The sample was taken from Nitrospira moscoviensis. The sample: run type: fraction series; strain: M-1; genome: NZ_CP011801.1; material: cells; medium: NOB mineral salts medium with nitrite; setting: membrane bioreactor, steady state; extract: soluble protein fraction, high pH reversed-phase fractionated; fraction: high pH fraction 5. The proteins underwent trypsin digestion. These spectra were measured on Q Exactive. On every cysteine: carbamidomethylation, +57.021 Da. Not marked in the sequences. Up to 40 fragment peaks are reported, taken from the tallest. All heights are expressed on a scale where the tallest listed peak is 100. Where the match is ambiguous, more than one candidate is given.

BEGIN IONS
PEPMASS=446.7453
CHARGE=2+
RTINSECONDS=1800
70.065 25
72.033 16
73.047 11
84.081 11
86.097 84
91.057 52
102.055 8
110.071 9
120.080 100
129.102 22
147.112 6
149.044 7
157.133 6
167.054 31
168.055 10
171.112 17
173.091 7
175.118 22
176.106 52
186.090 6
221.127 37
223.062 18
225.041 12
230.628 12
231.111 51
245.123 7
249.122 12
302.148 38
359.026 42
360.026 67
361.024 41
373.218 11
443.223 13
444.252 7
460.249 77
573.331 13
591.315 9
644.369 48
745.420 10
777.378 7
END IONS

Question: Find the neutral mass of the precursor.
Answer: It comes to 891.476 Da, via (m/z − 1.00728) × 2.

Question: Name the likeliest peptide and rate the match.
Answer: FTALPTSR (very strong)

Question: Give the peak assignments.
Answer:
imm P 70.07
imm L/I 86.10
imm F 120.08
internal TA 173.09
y1 175.12
a2 221.13
y4++ 230.63
b2-H2O 231.11
y2-NH3 245.12
b2 249.12
b3-H2O 302.15
y4-NH3 443.22
y4 460.25
y5 573.33
y6 644.37
y7 745.42

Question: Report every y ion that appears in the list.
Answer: y1, y4, y5, y6 and y7.